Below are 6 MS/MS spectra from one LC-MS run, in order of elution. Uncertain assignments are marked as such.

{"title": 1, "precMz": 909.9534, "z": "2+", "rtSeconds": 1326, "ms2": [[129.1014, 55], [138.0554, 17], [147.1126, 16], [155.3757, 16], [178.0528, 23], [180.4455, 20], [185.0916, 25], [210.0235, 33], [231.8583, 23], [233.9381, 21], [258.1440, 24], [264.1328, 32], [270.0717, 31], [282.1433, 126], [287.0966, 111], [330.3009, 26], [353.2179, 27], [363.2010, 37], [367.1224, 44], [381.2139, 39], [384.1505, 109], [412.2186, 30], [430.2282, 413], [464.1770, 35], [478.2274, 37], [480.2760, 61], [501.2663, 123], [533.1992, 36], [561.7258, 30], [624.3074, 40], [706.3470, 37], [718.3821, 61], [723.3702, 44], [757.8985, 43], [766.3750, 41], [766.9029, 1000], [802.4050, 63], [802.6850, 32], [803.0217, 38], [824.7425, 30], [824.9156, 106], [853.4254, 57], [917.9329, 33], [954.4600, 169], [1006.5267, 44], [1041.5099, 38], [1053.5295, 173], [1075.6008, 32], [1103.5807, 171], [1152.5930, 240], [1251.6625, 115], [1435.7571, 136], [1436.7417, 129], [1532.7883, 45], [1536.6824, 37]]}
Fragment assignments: 147.1126 y1 | 430.2282 y4 | 501.2663 y5 | 853.4254 y8 | 954.4600 y9 | 1152.5930 y11 | 1251.6625 y12 | 1435.7571 y14 | 718.3821 y14^2+ | 1532.7883 y15 | 766.9029 y15^2+ | 287.0966 b2 | 384.1505 b3 | 766.3750 b7 | 1053.5295 b10 | 129.1014 y1-18 | 258.1440 y2-18 | 412.2186 y4-18 | 757.8985 y15-18^2+ | 270.0717 b2-17 | 367.1224 b3-17 | 464.1770 b4-17 | 185.0916 PS internal | 264.1328 PPS-18 internal | 282.1433 PPS internal | 381.2139 PPSV internal
Putative peptide: (carb)-QDPPSVVVTSHQAPGEK (confidence 70%)

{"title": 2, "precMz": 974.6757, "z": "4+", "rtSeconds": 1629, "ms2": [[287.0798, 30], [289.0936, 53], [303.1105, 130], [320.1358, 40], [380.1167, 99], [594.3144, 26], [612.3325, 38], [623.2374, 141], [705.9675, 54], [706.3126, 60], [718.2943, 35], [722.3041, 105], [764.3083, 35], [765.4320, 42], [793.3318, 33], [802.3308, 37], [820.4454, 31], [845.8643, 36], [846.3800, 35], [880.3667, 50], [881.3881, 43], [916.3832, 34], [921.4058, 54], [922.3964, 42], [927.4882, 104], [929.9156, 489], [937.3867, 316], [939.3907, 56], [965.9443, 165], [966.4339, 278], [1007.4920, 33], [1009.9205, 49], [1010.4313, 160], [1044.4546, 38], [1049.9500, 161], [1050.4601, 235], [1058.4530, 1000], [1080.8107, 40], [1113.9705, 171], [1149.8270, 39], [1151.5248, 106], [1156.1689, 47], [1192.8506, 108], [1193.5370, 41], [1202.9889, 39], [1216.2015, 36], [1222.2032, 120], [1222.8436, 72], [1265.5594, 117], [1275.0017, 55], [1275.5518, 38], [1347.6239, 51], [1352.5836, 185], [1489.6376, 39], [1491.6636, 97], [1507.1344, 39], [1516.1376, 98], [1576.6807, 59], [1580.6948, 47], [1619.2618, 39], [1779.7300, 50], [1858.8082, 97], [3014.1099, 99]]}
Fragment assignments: 623.2374 y4 | 722.3041 y5 | 793.3318 y6 | 880.3667 y7 | 937.3867 y8 | 1050.4601 y9 | 1151.5248 y10 | 1265.5594 y11 | 1352.5836 y12 | 1489.6376 y13 | 1576.6807 y14 | 845.8643 y15^2+ | 881.3881 y16^2+ | 1858.8082 y17 | 929.9156 y17^2+ | 1009.9205 y18^2+ | 1058.4530 y19^2+ | 705.9675 y19^3+ | 1516.1376 y28^2+ | 303.1105 b3 | 1347.6239 b13 | 1491.6636 b15 | 1779.7300 b17 | 921.4058 y17-17^2+ | 1049.9500 y19-17^2+ | 1113.9705 y20-17^2+ | 1507.1344 y28-18^2+ | 718.2943 b7-18 | 846.3800 b8-18 | 1010.4313 b19-17^2+ | 289.0936 C(cam)Q internal
Putative peptide: AC(cam)AQGTFKPLSGEGSC(cam)QPC(cam)PANSHSNTIGSAVC(cam)QC(cam)R at M+1 (confidence 75%) or AC(cam)AQGTFKPLSGEGSC(cam)Q(deam)PC(cam)PANSHSNTIGSAVC(cam)QC(cam)R (confidence 15%)
A deamidated peptide is hard to tell from a heavier isotope of the unmodified one.

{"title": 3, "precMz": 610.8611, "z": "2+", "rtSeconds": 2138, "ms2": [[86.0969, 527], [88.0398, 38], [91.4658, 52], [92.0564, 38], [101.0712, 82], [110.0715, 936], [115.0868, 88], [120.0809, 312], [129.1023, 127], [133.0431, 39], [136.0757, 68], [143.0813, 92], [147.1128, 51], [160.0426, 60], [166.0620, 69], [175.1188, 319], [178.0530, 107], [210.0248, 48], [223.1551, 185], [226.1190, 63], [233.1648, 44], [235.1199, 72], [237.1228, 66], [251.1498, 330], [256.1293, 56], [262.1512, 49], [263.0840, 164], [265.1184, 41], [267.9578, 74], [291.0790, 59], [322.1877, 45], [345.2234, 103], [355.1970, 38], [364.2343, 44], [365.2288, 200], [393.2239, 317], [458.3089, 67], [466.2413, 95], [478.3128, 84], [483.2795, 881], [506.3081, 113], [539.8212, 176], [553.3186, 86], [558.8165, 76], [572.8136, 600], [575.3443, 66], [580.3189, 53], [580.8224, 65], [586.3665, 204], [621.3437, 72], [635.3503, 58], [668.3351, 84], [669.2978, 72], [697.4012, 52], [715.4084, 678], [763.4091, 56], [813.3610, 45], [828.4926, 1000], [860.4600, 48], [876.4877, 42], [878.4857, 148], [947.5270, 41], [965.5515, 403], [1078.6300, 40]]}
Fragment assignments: no ion series assigned
Putative peptide: none found

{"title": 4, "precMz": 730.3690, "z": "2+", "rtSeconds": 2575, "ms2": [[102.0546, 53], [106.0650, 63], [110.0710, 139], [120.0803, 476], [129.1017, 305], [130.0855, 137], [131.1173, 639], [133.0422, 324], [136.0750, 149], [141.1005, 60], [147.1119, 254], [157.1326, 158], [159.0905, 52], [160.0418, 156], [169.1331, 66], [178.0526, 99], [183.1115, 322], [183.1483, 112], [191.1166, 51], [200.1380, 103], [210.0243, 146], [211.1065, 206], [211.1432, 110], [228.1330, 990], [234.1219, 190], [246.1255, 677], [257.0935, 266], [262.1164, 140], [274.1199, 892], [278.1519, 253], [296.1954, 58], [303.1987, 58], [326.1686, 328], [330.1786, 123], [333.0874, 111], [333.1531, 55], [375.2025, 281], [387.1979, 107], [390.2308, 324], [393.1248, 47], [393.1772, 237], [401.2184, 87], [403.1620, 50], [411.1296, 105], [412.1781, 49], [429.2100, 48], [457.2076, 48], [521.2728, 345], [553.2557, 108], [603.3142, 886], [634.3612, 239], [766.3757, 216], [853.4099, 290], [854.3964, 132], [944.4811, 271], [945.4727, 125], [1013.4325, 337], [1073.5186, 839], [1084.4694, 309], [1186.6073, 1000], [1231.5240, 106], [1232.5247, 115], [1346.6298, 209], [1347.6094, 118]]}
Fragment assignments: 147.1119 y1 | 303.1987 y3 | 390.2308 y4 | 521.2728 y5 | 634.3612 y6 | 944.4811 y9 | 1073.5186 y10 | 1186.6073 y11 | 1346.6298 y12 | 274.1199 b2 | 387.1979 b3 | 129.1017 y1-18 | 130.0855 y1-17 | 246.1255 a2 | 403.1620 C(cam)LE internal | 102.0546 imm(E) | 133.0422 imm(C(cam))
Putative peptide: IC(cam)LED(-h2o)NVLMSGVK (confidence 85%)

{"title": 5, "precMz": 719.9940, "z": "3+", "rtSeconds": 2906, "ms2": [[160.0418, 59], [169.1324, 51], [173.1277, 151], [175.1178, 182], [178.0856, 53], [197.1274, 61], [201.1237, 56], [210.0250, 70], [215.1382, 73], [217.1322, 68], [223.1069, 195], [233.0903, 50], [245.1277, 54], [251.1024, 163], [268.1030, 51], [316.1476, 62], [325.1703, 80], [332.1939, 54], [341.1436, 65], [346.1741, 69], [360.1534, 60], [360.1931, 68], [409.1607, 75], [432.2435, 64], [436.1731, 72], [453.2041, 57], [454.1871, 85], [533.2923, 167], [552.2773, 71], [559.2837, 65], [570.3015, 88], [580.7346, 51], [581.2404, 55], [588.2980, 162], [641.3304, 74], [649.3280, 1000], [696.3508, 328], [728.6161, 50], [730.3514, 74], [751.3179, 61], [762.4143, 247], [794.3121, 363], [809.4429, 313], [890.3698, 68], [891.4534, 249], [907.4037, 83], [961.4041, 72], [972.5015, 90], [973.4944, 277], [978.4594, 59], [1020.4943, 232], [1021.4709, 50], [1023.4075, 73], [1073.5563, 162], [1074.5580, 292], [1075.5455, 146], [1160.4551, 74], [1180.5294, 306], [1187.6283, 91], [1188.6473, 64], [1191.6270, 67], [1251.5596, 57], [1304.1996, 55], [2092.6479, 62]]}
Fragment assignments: 175.1178 y1 | 453.2041 y3 | 552.2773 y4 | 649.3280 y5 | 325.1703 y5^2+ | 762.4143 y6 | 891.4534 y7 | 1020.4943 y8 | 1180.5294 y9 | 1251.5596 y10 | 268.1030 b2 | 454.1871 b3 | 794.3121 b6 | 907.4037 b7 | 436.1731 b3-18 | 890.3698 b7-17 | 961.4041 b8-17 | 169.1324 PV-28 internal | 197.1274 PV internal | 341.1436 PEN internal | 360.1931 PVY internal
Putative peptide: (carb)-HSWPENLAC(cam)EELPVYDR (confidence 85%)

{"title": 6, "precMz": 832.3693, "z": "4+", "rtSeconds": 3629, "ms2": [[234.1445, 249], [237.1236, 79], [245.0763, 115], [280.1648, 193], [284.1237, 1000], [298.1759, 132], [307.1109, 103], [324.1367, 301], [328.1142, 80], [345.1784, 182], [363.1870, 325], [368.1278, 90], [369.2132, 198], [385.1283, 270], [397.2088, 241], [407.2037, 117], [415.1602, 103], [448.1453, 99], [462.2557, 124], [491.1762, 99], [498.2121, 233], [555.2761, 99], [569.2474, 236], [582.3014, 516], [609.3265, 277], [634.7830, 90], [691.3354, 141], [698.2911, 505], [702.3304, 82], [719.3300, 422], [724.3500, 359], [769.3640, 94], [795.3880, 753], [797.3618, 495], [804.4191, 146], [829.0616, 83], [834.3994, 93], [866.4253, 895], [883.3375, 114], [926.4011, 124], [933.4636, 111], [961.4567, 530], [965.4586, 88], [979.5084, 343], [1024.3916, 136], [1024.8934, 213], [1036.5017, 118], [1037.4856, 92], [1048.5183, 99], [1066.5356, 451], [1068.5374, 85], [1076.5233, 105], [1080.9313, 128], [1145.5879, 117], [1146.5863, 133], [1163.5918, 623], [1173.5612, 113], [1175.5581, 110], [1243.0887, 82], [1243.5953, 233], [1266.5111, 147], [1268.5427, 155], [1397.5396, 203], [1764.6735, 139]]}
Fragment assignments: no ion series assigned
Putative peptide: unidentified

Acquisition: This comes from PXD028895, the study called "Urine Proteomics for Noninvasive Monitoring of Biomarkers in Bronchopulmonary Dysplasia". The sample derives from Homo sapiens. The protease here was trypsin. MS2 spectra: HCD, acquired on Q Exactive.